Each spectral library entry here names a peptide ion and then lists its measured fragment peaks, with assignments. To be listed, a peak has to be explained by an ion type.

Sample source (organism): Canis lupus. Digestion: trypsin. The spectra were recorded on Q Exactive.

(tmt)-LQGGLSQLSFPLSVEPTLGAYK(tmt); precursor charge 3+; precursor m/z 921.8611
BEGIN PEAKS
101.07=0.10 imm Q
120.08=0.87 imm F
136.08=0.28 imm Y
159.11=0.08 SV-CO internal
171.11=0.10 GL internal
181.10=0.12 PT-H2O internal
183.15=0.36 PL-CO internal
187.11=0.08 SV internal
199.11=0.16 PT internal
211.14=0.25 PL internal
216.10=0.13 SQ internal
227.10=0.07 EP internal
230.17=0.50 tag ion
280.17=0.42 PLS-H2O internal
298.18=0.26 PLS internal
343.25=0.10 b_1+
376.28=0.47 y_1+
471.31=0.13 b_2+
489.80=0.11 y_7++
526.29=0.18 PLSVE internal
528.33=0.09 b_3+
539.34=0.37 y_2+
585.36=0.21 b_4+
610.38=0.16 y_3+
667.40=0.64 y_4+
670.45=0.09 a_5+
698.44=0.41 b_5+
780.49=0.19 y_5+
785.47=0.23 b_6+
881.53=0.12 y_6+
885.53=0.08 a_7+
895.52=0.07 b_7-H2O+
913.53=0.40 b_7+
978.58=1.00 y_7+
1026.62=0.24 b_8+
1089.63=0.08 y_8-H2O+
1095.64=0.33 b_9-H2O+
1107.63=0.27 y_8+
1113.65=0.38 b_9+
1206.70=0.09 y_9+
1232.72=0.12 a_10+
1242.71=0.26 b_10-H2O+
1260.72=0.43 b_10+
1293.72=0.10 y_10+
1503.86=0.16 y_12+
END PEAKS
P(correct): 99%

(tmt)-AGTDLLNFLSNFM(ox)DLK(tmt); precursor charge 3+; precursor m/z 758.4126
BEGIN PEAKS
120.08=1.00 imm F
202.08=0.05 SN internal
228.13=0.09 LN internal
229.12=0.04 DL internal
230.17=0.34 tag ion
234.12=0.07 NF-CO internal
262.12=0.05 NF internal
301.21=0.05 b_1+
376.28=0.52 y_1+
489.36=0.24 y_2+
574.30=0.37 b_4+
604.39=0.18 y_3+
687.39=0.43 b_5+
751.42=0.10 y_4+
752.41=0.04 p-H2O+++
800.47=0.26 b_6+
834.49=0.06 y_5-CH4SO+
898.50=0.04 y_5+
914.51=0.39 b_7+
1061.58=0.12 b_8+
1099.56=0.04 y_7+
1174.65=0.04 b_9+
END PEAKS
P(correct): 99%

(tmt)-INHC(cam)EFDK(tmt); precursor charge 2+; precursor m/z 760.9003
BEGIN PEAKS
110.07=0.16 imm H
133.04=0.02 imm C(cam)
224.12=0.02 NH-CO internal
230.17=1.00 tag ion
252.11=0.08 NH internal
298.10=0.03 HC(cam) internal
315.26=0.18 a_1+
343.25=0.22 b_1+
376.28=0.52 y_1+
429.30=0.03 a_2+
457.30=0.20 b_2+
491.30=0.08 y_2+
532.76=0.03 y_6++
566.36=0.08 a_3+
589.78=0.03 y_7++
594.36=0.11 b_3+
638.37=0.11 y_3+
752.39=0.21 p-NH3++
754.39=0.04 b_4+
767.41=0.07 y_4+
855.43=0.02 a_5+
883.43=0.07 b_5+
927.45=0.14 y_5+
1030.49=0.03 b_6+
1064.50=0.08 y_6+
1145.52=0.18 b_7+
1161.52=0.03 y_7-NH3+
1178.55=0.12 y_7+
END PEAKS
P(correct): 99%

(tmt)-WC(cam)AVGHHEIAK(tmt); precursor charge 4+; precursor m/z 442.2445
BEGIN PEAKS
102.05=0.07 imm E
110.07=1.00 imm H
133.04=0.05 imm C(cam)
167.09=0.08 GH-CO internal
195.09=0.13 GH internal
230.17=0.31 tag ion
239.11=0.06 HE-CO internal
249.10=0.06 HE-H2O internal
267.11=0.16 HE internal
294.16=0.06 VGH internal
332.15=0.05 GHH internal
376.28=0.39 y_1+
413.75=0.19 y_5++
416.25=0.12 b_1+
447.31=0.48 y_2+
461.19=0.06 GHHE internal
482.28=0.04 y_6++
510.79=0.06 y_7++
539.27=0.05 b_7++
548.29=0.06 a_2+
560.32=0.05 y_8++
560.40=0.22 y_3+
576.28=0.30 b_2+
603.78=0.06 b_8++
619.32=0.07 a_3+
647.32=0.19 b_3+
689.44=0.24 y_4+
826.50=0.11 y_5+
940.47=0.08 b_6+
END PEAKS
P(correct): 99%